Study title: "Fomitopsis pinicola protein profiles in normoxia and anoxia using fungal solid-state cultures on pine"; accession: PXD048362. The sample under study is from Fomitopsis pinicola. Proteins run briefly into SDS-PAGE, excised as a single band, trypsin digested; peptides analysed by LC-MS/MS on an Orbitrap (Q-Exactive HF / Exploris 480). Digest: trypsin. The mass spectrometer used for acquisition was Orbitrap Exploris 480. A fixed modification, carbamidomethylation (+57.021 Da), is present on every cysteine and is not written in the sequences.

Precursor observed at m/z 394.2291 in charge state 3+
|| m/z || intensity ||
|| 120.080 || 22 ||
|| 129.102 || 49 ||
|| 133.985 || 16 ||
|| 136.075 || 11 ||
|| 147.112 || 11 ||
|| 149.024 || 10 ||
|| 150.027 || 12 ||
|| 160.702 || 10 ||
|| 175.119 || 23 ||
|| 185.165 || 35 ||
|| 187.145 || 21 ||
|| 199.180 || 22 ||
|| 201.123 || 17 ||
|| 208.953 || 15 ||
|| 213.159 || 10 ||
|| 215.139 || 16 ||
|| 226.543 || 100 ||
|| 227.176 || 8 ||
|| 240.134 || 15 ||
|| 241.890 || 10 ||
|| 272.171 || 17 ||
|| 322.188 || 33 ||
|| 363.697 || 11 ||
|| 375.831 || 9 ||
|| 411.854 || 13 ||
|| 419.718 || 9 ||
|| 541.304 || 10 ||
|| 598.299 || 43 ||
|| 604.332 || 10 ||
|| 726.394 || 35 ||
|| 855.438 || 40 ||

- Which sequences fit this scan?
    VLIEKYYPR (0.99)

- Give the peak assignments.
  y1 175.12; y2 272.17; y4 598.30; y5 726.39; y5++ 363.70; y6 855.44; y8++ 541.30; b2 213.16; a2 185.17; immonium Y 136.08

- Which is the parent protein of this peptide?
  40S ribosomal protein S17 (DAEQUDRAFT_699665, A0A165L032, Daedalea quercina), residues 15 to 23 (shared; other genes: 1).